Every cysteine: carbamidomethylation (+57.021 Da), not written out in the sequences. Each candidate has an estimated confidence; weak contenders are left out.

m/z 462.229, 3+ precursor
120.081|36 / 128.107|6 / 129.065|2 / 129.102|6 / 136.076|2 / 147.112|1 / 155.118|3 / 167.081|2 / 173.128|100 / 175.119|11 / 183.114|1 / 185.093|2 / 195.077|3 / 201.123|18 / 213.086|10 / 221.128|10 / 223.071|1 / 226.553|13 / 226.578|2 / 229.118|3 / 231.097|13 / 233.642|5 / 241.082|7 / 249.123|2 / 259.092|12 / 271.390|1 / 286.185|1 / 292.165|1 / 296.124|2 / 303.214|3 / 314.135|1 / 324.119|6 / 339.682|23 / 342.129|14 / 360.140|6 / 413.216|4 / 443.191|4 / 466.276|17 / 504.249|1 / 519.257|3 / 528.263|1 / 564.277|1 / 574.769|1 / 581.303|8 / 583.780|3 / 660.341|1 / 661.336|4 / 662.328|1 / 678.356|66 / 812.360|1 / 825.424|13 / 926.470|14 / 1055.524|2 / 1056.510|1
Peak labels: 175.119 [y1]; 303.214 [y2]; 466.276 [y3]; 233.642 [y3++]; 581.303 [y4]; 678.356 [y5]; 339.682 [y5++]; 825.424 [y6]; 413.216 [y6++]; 926.470 [y7]; 1055.524 [y8]; 528.263 [y8++]; 201.123 [b2]; 286.185 [y2-NH3]; 564.277 [y4-NH3]; 660.341 [y5-H2O]; 519.257 [y8-H2O++]; 583.780 [y9-H2O++]; 183.114 [b2-H2O]; 173.128 [a2]; 185.093 [internal PD-CO]; 213.086 [internal PD]; 221.128 [internal TF-CO]; 229.118 [internal VE]; 231.097 [internal ET]; 241.082 [internal EE-H2O]; 249.123 [internal TF]; 259.092 [internal EE]; 292.165 [internal YK]; 342.129 [internal EET-H2O]; 360.140 [internal EET]; 120.081 [Imm-F]; 136.076 [Imm-Y]
Best candidate: TVEETFPDYKR (very strong, 99%)
Elemental formula: C62H93N15O21
Monoisotopic mass: 1383.6670 Da
Share of listed intensity explained: 87%
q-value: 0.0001
Protein: Beta sliding clamp (Ferpe_1608, H9UDS4)
Organism: Fervidobacterium pennivorans
Observed mass: 1383.665 Da

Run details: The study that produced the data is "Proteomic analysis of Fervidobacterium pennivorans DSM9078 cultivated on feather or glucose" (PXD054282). Species: Fervidobacterium pennivorans DSM 9078. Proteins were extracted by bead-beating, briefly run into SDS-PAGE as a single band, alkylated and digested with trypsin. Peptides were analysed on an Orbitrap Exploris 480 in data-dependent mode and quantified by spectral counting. Sample conditions: strain: DSM 9078; genome: CP003260. Digested with trypsin. Measured on Orbitrap Exploris 480.